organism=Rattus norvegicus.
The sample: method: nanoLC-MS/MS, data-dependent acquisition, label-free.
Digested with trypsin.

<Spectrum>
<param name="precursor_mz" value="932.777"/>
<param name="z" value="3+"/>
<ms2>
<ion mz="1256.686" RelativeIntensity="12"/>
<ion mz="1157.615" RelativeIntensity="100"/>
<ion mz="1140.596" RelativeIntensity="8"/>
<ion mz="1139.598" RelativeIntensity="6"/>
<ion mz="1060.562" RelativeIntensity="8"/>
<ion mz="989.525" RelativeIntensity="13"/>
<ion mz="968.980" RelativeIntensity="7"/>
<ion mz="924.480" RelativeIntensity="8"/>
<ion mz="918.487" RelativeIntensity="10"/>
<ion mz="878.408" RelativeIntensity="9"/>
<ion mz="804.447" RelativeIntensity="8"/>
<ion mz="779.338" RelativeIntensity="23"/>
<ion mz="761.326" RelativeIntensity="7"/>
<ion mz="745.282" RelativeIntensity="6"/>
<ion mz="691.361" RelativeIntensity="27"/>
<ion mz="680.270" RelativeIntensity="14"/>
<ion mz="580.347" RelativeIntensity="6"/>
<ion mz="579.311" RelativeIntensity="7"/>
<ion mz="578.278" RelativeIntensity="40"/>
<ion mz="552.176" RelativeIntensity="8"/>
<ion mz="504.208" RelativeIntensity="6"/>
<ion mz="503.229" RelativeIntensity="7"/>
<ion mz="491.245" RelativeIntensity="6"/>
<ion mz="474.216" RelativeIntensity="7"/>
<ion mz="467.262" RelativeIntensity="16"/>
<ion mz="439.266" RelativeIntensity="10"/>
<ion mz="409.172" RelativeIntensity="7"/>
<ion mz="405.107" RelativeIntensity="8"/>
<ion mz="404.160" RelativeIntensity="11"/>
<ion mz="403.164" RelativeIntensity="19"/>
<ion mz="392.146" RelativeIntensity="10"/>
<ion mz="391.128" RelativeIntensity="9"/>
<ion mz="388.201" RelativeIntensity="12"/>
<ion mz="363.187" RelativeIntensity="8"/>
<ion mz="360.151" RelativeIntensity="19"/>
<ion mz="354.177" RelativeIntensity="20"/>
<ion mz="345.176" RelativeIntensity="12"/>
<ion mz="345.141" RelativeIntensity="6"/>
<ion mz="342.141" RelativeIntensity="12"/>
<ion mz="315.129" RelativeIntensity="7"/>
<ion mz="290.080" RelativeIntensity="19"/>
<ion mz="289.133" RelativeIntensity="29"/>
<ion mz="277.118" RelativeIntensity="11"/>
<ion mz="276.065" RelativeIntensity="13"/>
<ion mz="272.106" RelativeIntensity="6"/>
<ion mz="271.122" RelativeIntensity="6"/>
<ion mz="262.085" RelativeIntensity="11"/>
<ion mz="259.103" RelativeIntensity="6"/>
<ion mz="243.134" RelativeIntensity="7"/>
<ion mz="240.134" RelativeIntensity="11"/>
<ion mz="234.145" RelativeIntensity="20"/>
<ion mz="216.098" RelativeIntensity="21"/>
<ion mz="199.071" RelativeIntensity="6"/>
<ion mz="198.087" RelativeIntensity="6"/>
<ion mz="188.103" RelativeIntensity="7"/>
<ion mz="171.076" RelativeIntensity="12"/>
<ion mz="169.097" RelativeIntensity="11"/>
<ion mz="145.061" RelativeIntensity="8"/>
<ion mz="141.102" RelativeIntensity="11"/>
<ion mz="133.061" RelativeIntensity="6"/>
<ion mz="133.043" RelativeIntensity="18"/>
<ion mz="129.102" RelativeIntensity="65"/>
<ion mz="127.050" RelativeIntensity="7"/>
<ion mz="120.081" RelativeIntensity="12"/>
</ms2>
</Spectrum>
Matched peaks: y2 +SK at 234.145; y3 +E at 363.187; y4 +Q at 491.245; y5 +S at 578.278; y6 +L at 691.361; y7 +I at 804.447; y8 +N at 918.487; y9 +A at 989.525; y10 +A at 1060.562; y11 +P at 1157.615; y11++ at 579.311; y12 +V at 1256.686; b2 +GS at 145.061; b3 +N at 259.103; b4 +T at 360.151; y1-H2O at 129.102; y3-H2O at 345.176; y4-NH3 at 474.216; y11-H2O at 1139.598; y11-NH3 at 1140.596; b2-H2O at 127.050; b4-H2O at 342.141; b7-NH3 at 745.282; PA-CO internal at 141.102; PA internal at 169.097; NT-CO internal at 188.103; NT-H2O internal at 198.087; NT internal at 216.098; PAA internal at 240.134; EL internal at 243.134; TC(cam) internal at 262.085; DC(cam) internal at 276.065; FE internal at 277.118; C(cam)K internal at 289.133; C(cam)E internal at 290.080; SQE internal at 345.141; PAAN internal at 354.177; C(cam)KV internal at 388.201; TC(cam)E internal at 391.128; FED internal at 392.146; C(cam)EL internal at 403.164; DC(cam)K internal at 404.160; EDC(cam) internal at 405.107; PAANI internal at 467.262; DC(cam)KV internal at 503.229; TC(cam)EL internal at 504.208; FEDC(cam) internal at 552.176; PAANIL internal at 580.347; immonium F at 120.081; immonium C(cam) at 133.043
Top hit: GSNTC(cam)ELVFEDC(cam)KVPAANILSQESK
Conf.: very high, 99%
Mods: carbamidomethylation on C5 and carbamidomethylation on C12
Molecular formula: C117H190N32O43S2
Matched intensity: 85%
Bond coverage: 14 of 24
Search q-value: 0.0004
Species: Rattus norvegicus
Neutral mass: 2795.309 Da
Order not fixed by the main ion series: G1-S2, C5-K13, S24-K25